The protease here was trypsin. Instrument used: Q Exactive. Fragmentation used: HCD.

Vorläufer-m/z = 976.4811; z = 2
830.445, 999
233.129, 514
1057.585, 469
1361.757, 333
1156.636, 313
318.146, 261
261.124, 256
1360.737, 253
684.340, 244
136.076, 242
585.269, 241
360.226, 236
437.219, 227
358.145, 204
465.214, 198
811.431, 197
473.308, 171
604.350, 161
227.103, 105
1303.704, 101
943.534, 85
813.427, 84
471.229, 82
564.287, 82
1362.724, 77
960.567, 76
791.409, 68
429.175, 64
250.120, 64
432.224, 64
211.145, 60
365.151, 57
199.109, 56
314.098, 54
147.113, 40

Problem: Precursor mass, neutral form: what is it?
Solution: 1950.948 Da. Working: subtract the proton mass 1.00728 from the m/z, then multiply by 2.

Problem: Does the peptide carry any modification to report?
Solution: No, there is none to report.

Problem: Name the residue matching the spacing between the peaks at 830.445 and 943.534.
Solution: Taking the difference yields 113.089, in agreement with leucine or isoleucine (L/I), residue mass 113.084.

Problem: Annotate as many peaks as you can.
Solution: 830.445: y(7) | 233.129: internal PY-CO | 1057.585: y(9) | 1156.636: y(10) | 318.146: internal PYG | 261.124: internal PY | 1360.737: y(12) | 684.340: internal PEMINV | 136.076: immonium Y | 585.269: internal PEMIN | 360.226: y(3) | 358.145: internal PEM | 465.214: internal PYGF | 473.308: y(4) | 604.350: y(5) | 227.103: internal EP | 1303.704: y(11) | 943.534: y(8) | 813.427: y(7)-NH3 | 471.229: internal LPEM | 211.145: internal LP | 199.109: internal EP-CO | 314.098: b(3)-H2O | 147.113: y(1)

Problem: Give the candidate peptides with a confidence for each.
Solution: DSEPYGFVNLPEMINVK
Probability: 99%

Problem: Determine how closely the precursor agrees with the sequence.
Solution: The m/z should be 976.4771 in theory, so the error is +4.1 ppm.

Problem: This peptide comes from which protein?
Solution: PH domain-containing protein DDB_G0275795 (DDB_G0275795, Q1ZXL0), residues 163 to 179.

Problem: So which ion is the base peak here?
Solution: Peak m/z 830.445 -> y(7): the last 7 residues (PEMINVK), charge 1+.